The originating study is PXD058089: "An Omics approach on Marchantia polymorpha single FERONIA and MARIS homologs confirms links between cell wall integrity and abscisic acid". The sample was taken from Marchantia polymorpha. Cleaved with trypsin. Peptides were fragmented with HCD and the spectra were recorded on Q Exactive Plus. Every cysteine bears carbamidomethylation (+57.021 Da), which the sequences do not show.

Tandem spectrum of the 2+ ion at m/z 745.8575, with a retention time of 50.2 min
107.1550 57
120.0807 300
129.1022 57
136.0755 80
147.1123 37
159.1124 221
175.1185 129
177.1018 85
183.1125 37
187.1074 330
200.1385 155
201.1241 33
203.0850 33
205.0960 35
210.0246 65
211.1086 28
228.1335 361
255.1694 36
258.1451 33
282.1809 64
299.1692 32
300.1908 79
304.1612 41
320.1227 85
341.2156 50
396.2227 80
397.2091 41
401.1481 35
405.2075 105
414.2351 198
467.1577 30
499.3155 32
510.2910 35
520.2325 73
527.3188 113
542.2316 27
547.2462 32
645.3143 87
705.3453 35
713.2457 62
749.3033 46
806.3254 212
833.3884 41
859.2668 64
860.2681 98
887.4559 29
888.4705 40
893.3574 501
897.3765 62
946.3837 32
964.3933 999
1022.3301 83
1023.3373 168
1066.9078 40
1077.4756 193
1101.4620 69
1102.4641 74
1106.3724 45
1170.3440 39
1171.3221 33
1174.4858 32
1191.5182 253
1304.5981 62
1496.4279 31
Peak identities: y1 +R at 175.1185; y2 +E at 304.1612; y3 +T at 405.2075; y4 +D at 520.2325; y6 +ND at 749.3033; y7 +G at 806.3254; y8 +S at 893.3574; y9 +A at 964.3933; y10 +I at 1077.4756; y11 +N at 1191.5182; y12 +I at 1304.5981; b2 +SV at 187.1074; b3 +I at 300.1908; b4 +N at 414.2351; b5 +I at 527.3188; y9-H2O at 946.3837; y11-NH3 at 1174.4858; b3-H2O at 282.1809; b4-H2O at 396.2227; b4-NH3 at 397.2091; b5-NH3 at 510.2910; a2 at 159.1124; internal-IN-CO at 200.1385; internal-IN at 228.1335; internal-NIA at 299.1692; internal-INI at 341.2156
Best hit: SVINIASGNDDTER (very high, 99%)
Modified residues: none; Molecular formula: C59H99N19O26; Precursor mass error: -0.3 ppm; Intensity explained: 66%; Backbone bonds with an ion: 11 of 13; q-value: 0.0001; Residues whose order the peaks leave open: S1-V2, N9-D10